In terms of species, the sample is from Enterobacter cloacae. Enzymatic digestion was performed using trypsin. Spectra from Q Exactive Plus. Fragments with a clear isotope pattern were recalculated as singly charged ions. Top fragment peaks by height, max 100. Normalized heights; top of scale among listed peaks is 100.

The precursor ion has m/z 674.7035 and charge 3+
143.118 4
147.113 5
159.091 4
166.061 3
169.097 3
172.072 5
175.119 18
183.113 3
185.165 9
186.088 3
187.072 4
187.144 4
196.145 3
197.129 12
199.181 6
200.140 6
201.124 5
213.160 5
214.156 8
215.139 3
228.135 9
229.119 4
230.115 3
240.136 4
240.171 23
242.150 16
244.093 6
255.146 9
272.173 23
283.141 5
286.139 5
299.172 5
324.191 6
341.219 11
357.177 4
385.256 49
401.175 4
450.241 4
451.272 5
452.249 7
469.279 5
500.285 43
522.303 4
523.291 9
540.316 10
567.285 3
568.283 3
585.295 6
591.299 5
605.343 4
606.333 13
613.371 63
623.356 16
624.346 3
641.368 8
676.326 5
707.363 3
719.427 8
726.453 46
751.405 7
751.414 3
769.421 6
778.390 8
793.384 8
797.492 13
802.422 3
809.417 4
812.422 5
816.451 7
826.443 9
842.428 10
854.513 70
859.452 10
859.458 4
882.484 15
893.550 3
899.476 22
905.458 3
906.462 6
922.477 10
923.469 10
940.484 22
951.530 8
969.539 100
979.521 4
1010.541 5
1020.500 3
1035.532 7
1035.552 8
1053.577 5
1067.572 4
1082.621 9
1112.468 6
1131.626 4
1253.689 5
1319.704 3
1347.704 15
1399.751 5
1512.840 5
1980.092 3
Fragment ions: y1 at 175.12 | y2 at 272.17 | y3 at 385.26 | y4 at 500.29 | y5 at 613.37 | y6 at 726.45 | y7 at 797.49 | y8 at 854.51 | y9 at 969.54 | y10 at 1082.62 | y12 at 1253.69 | b2 at 242.15 | b3 at 341.22 | b4 at 469.28 | b5 at 540.32 | b6 at 641.37 | b7 at 769.42 | b8 at 826.44 | b9 at 940.48 | b10 at 1053.58 | y2-NH3 at 255.15 | y9-H2O at 951.53 | b3-NH3 at 324.19 | b4-H2O at 451.27 | b4-NH3 at 452.25 | b5-H2O at 522.30 | b5-NH3 at 523.29 | b6-H2O at 623.36 | b7-H2O at 751.41 | b8-NH3 at 809.42 | b9-H2O at 922.48 | b9-NH3 at 923.47 | b10-H2O at 1035.55 | a2 at 214.16 | internal GN at 172.07 | internal LV-CO at 185.17 | internal QG at 186.09 | internal VQ-CO at 200.14 | internal ID-CO at 201.12 | internal LV at 213.16 | internal VQ at 228.14 | internal ID at 229.12 | internal TQ at 230.12 | internal DGA at 244.09 | internal IDG at 286.14 | internal VQA at 299.17 | internal IDGA at 357.18
First choice: QLVQATQGNIDGALLDLPR
Posterior probability: 0.99
PTMs: none
Monoisotopic mass: 2021.0906 Da
Precursor mass error: -0.9 ppm
Backbone bonds with an ion: 17 of 18
Taxon: Enterobacter cloacae
Order not shown by the fragments: Q1-L2